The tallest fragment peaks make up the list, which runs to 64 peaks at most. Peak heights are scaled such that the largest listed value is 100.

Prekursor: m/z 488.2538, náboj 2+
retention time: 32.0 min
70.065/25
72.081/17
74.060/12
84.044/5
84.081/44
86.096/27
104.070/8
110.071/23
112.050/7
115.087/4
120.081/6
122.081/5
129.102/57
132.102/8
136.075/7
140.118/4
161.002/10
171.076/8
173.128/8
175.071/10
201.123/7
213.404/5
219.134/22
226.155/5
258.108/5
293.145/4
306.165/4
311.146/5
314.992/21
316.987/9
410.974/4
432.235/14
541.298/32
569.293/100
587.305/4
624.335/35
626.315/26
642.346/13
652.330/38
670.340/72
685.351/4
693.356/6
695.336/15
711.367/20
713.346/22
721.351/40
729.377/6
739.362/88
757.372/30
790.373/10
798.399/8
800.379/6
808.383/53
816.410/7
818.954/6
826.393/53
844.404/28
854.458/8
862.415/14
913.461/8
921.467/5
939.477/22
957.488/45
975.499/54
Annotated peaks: immonium T at 74.060, immonium L/I at 86.096, immonium H at 110.071, immonium F at 120.081, y1 at 132.102, int(SS) at 175.071, y2-H2O at 201.123, y2 at 219.134, y3 at 306.165, b4 at 432.235, a5 at 541.298, b5 at 569.293, a6 at 642.346, b6-H2O at 652.330, b6 at 670.340, a7 at 729.377, b7-H2O at 739.362, b7 at 757.372, a8 at 816.410, b8-H2O at 826.393, b8 at 844.404, prec at 975.499
Peptide candidates:
  RAFGHTSSL, 0.99
Modified residues: none
Calculated mass: 974.4934 Da
Mass error: -0.3 ppm
Matched intensity: 51%
Cleavages seen: 5 of 8
Protein match: Zinc finger protein 514 (ZNF514, Q96K75)
Location: 295-303
Precursor neutral mass: 974.493 Da
Residues whose order the peaks leave open: R1-G4

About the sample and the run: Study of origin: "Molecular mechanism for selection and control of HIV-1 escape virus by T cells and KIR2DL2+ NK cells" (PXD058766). The study's record names Homo sapiens and Human immunodeficiency virus 1. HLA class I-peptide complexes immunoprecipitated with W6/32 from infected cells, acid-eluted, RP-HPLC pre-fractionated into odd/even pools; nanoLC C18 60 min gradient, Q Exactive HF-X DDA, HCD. Conditions of this sample: strain: CD4.221-C*12:02; material: B lymphoblastoid cells; treatment: HIV-1 NL4-3 infection; genotype: virus wild type; time: 3 days post infection; extract: HLA class I peptides (W6/32 immunoprecipitation); fraction: odd fraction pool. The peptides under study were measured in the absence of a protease digestion step.